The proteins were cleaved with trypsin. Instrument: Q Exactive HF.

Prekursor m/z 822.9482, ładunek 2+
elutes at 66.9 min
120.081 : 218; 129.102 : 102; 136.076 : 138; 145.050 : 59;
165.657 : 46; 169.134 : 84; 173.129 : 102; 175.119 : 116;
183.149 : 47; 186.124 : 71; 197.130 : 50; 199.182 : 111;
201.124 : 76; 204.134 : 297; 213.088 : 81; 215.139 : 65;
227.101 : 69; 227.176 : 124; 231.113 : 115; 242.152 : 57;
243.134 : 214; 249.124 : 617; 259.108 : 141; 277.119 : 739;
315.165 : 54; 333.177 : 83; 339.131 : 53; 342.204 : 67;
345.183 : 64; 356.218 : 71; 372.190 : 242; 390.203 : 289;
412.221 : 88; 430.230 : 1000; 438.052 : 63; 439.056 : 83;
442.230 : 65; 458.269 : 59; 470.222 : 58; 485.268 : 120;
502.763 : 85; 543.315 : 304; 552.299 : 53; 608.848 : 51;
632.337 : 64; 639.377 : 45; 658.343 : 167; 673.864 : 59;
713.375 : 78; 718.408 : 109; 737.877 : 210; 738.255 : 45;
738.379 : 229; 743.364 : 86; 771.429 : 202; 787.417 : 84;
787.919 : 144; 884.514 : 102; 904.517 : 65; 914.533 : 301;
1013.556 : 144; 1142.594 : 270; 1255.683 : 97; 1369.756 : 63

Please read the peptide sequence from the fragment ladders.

Since the precursor at m/z 822.9482 has charge 2+, its neutral mass is 1643.882 Da.

From the C-terminus, the y series, with water plus one proton (19.018) as its origin:
y2 204.134: +185.116 = a gap consistent with G + K
y3 333.177: +129.043 = E
y4 430.230: +97.053 = P
y5 543.315: +113.085 = L/I
y6 658.343: +115.028 = D
y7 771.429: +113.086 = L/I
y8 884.514: +113.085 = L/I
y9 1013.556: +129.042 = E
y10 1142.594: +129.038 = E
y11 1255.683: +113.089 = L/I
What remains between the final y ion and the whole peptide (MH+)? 389.21 = an open gap

The b-ion series, read from the N-terminus, with a start of 1.007 (one proton):
b2 277.119: +276.112 = a gap consistent with E + F
b3 390.203: +113.084 = L/I
b5 632.337: +242.134 = a gap consistent with E + L/I, or K + N

So far the sequence reads [gap 276.112]LLEELLDLPE[gap 185.116], with masses in place of the unread parts. Mass does not tell L from I, so L stands for either.

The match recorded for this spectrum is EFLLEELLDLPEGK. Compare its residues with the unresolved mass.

276.112 Da is EF, whose residues add up to 276.111.
185.116 Da is GK, whose residues add up to 185.116.
The peptide's calculated mass is 1643.866 Da.

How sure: 99%
Assigned peaks: 430.230 [y4], 277.119 [b2], 249.124 [a2], 543.315 [y5], 204.134 [y2], 390.203 [b3], 1142.594 [y10], 372.190 [b3-H2O], 120.081 [immonium F], 243.134 [internal LE], 771.429 [y7], 658.343 [y6], 1013.556 [y9], 259.108 [b2-H2O], 227.176 [internal LL], 199.182 [internal LL-CO], 129.102 [y1-H2O], 884.514 [y8], 1255.683 [y11], 412.221 [y4-H2O], 743.364 [b6-H2O], 333.177 [y3], 186.124 [y2-H2O], 356.218 [internal LLE], 227.101 [internal PE], 342.204 [internal LLD], 215.139 [internal LE-CO], 632.337 [b5], 315.165 [y3-H2O]